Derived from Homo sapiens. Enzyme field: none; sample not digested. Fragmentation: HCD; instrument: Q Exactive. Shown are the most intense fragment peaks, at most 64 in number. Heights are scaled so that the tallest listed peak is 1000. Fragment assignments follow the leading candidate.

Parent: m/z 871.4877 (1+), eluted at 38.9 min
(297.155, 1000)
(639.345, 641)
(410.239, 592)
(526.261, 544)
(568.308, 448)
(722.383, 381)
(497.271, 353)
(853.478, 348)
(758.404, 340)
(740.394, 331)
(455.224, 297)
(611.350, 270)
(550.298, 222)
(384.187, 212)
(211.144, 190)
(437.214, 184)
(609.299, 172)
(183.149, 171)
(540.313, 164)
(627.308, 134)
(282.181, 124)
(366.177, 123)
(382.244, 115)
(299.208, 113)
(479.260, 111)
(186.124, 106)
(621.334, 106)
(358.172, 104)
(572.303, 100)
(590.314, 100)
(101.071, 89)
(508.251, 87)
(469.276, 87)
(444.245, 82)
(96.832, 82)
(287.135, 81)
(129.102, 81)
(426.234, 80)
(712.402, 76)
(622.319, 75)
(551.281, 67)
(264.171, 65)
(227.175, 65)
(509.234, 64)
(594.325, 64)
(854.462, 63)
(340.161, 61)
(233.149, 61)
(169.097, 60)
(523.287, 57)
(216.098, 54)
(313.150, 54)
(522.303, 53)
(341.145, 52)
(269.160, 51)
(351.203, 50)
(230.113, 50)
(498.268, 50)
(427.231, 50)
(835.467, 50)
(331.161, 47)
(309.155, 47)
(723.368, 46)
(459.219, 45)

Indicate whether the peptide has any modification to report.
No, nothing to report.

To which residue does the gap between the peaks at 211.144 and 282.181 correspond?
A difference of 71.037 is observed; it matches alanine (A), residue mass 71.037.

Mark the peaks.
233.149: y2
590.314: y6
758.404: y8
211.144: b2
282.181: b3
410.239: b4
497.271: b5
568.308: b6
639.345: b7
740.394: b8
444.245: y5-H2O
572.303: y6-H2O
479.260: b5-H2O
550.298: b6-H2O
551.281: b6-NH3
621.334: b7-H2O
622.319: b7-NH3
722.383: b8-H2O
723.368: b8-NH3
183.149: a2
382.244: a4
469.276: a5
540.313: a6
611.350: a7
712.402: a8
853.478: parent-H2O
854.462: parent-NH3
169.097: int. PA
216.098: int. QS
230.113: int. SAA
287.135: int. AQS
297.155: int. PAQ
331.161: int. SAAT
358.172: int. AQSA
384.187: int. PAQS
455.224: int. PAQSA
526.261: int. PAQSAA
101.071: Imm-Q

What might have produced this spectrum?
LPAQSAATL
How sure: very high
Close rivals: none found

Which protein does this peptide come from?
Spectrin beta chain, non-erythrocytic 1 (SPTBN1, Q01082), residues 2180 to 2188.